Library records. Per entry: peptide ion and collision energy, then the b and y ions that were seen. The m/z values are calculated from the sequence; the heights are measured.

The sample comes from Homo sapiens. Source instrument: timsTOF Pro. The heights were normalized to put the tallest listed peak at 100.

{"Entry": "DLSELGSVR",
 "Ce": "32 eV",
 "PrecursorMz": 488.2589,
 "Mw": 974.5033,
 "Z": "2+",
 "peaks": [[274.187, 52, "y2"], [361.219, 53, "y3"], [418.241, 56, "y4"], [531.325, 60, "y5"], [660.367, 44, "y6"], [747.400, 100, "y7"]]}

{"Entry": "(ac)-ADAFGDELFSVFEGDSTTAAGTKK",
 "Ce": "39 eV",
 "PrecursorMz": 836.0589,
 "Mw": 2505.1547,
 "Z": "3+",
 "peaks": [[229.082, 95, "b2"], [300.119, 30, "b3"], [447.187, 100, "b4"], [504.209, 40, "b5"], [504.314, 27, "y5"], [575.351, 34, "y6"], [676.399, 49, "y7"], [706.357, 40, "y14²⁺"], [749.873, 51, "y15²⁺"], [823.407, 34, "y16²⁺"], [864.479, 43, "y9"], [944.470, 27, "y18²⁺"], [1001.984, 30, "y19²⁺"], [1030.495, 66, "y20²⁺"], [1036.527, 34, "y11"], [1104.029, 31, "y21²⁺"], [1165.570, 27, "y12"], [1197.061, 55, "y23²⁺"], [1312.638, 36, "y13"], [1411.706, 34, "y14"], [1498.738, 20, "y15"]]}

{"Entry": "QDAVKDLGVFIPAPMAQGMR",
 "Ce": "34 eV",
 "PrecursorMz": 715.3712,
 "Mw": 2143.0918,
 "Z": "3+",
 "peaks": [[395.689, 94, "y7²⁺"], [414.217, 56, "b8²⁺"], [479.733, 27, "y9²⁺"], [536.276, 72, "y10²⁺"], [537.285, 93, "b10²⁺"], [542.293, 98, "b5"], [562.277, 51, "y5"], [642.353, 96, "b12²⁺"], [693.317, 71, "y6"], [790.370, 74, "y7"], [827.426, 64, "b8"], [827.437, 60, "b16²⁺"], [861.407, 66, "y8"], [926.494, 56, "b9"], [958.460, 85, "y9"], [1071.544, 72, "y10"], [1073.563, 100, "b10"]]}

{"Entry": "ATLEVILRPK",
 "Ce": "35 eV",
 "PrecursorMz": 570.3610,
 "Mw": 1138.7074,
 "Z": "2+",
 "peaks": [[244.166, 35, "y2"], [400.267, 32, "y3"], [415.219, 49, "b4"], [513.351, 66, "y4"], [514.287, 18, "b5"], [626.435, 66, "y5"], [725.503, 100, "y6"], [740.455, 19, "b7"], [854.546, 28, "y7"], [896.556, 8, "b8"], [967.630, 15, "y8"]]}

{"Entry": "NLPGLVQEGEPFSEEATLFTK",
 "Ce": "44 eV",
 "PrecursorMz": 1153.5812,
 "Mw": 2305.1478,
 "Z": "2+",
 "peaks": [[395.229, 57, "y3"], [495.293, 40, "b5"], [508.313, 50, "y4"], [594.361, 63, "b6"], [609.361, 77, "y5"], [722.420, 100, "b7"], [809.440, 82, "y7"], [851.462, 20, "b8"], [908.484, 52, "b9"], [938.483, 51, "y8"], [1037.526, 52, "b10"], [1269.636, 63, "y11"], [1455.700, 42, "y13"]]}

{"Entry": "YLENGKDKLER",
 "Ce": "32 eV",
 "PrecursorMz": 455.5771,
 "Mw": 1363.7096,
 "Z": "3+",
 "peaks": [[304.162, 9, "y2"], [417.246, 76, "y3"], [480.267, 83, "y8²⁺"], [545.341, 100, "y4"], [601.330, 68, "y10²⁺"], [660.367, 86, "y5"], [788.462, 50, "y6"], [845.484, 26, "y7"], [959.527, 96, "y8"]]}

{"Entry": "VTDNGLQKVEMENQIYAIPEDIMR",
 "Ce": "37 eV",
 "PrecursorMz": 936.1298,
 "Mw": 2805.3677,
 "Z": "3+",
 "peaks": [[437.229, 26, "y7²⁺"], [534.270, 28, "y4"], [600.299, 31, "b6"], [663.313, 46, "y5"], [672.827, 21, "b12²⁺"], [728.357, 32, "b7"], [729.848, 50, "b13²⁺"], [760.366, 100, "y6"], [793.878, 46, "b14²⁺"], [850.420, 33, "b15²⁺"], [861.913, 35, "y14²⁺"], [873.450, 42, "y7"], [931.951, 50, "b16²⁺"], [944.487, 33, "y8"], [955.521, 30, "b9"], [967.470, 49, "b17²⁺"], [1024.012, 26, "b18²⁺"], [1072.538, 42, "b19²⁺"], [1107.550, 48, "y9"], [1246.120, 28, "y21²⁺"], [1586.748, 31, "b14"]]}

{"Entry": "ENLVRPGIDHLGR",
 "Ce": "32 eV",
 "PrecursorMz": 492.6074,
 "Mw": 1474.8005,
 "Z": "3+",
 "peaks": [[345.224, 91, "y3"], [482.283, 87, "y4"], [560.323, 91, "y10²⁺"], [597.310, 39, "y5"], [616.865, 100, "y11²⁺"], [673.886, 80, "y12²⁺"], [710.394, 15, "y6"], [864.469, 7, "y8"], [994.532, 28, "b9"]]}